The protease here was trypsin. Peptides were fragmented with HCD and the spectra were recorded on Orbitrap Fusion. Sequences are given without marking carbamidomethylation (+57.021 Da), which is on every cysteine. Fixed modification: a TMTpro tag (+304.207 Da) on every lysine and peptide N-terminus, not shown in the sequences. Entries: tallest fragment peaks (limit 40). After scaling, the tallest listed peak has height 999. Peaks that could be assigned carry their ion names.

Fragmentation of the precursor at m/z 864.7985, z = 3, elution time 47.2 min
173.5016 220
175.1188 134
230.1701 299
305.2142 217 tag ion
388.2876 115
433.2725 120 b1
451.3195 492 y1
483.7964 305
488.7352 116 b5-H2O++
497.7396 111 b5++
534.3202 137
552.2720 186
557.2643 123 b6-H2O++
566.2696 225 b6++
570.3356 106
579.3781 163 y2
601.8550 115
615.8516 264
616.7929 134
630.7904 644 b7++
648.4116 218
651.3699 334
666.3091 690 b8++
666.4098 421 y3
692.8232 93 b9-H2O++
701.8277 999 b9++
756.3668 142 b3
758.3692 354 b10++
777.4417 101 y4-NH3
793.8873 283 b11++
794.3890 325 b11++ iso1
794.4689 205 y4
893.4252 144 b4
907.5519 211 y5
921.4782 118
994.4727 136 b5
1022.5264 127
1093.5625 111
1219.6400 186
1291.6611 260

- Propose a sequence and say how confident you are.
  QYCHTHEAALAVIQSQK (prob. 99%)